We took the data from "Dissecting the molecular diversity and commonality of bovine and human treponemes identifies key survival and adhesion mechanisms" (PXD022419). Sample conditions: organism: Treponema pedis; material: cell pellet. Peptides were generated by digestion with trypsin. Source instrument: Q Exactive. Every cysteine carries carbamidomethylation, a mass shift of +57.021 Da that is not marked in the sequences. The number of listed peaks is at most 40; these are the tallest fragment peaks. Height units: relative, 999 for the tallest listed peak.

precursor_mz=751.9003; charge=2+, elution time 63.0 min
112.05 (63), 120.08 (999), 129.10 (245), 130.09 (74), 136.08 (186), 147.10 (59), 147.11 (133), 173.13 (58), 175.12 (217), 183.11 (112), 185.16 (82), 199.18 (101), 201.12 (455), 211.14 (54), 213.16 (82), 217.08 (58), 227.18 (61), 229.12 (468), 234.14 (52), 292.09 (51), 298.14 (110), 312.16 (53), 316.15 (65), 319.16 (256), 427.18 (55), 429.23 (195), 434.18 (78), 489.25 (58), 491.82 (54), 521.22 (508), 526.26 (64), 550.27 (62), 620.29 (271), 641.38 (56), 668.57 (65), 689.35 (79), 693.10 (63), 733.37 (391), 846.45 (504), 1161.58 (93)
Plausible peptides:
- IDIDTVLLVSDGDK: almost certain
Formula: C65H111N15O25
Calculated mass: 1501.7876 Da
Precursor mass error: -1.0 ppm
Stretches of unproven order: I1-D2, D4-V6, G12-D13
Peak assignments: {"y1 +K": 147.11, "y3 +GD": 319.16, "y4 +D": 434.18, "y5 +S": 521.22, "y6 +V": 620.29, "y7 +L": 733.37, "y8 +L": 846.45, "y11 +DTV": 1161.58, "b2 +ID": 229.12, "y1-H2O": 129.10, "y1-NH3": 130.09, "a2": 201.12, "int(VL-CO)": 185.16, "int(LL-CO)": 199.18, "int(VL)": 213.16, "int(DT)": 217.08, "int(LL)": 227.18, "int(DTV-H2O)": 298.14, "int(DTV)": 316.15, "int(IDTV)": 429.23}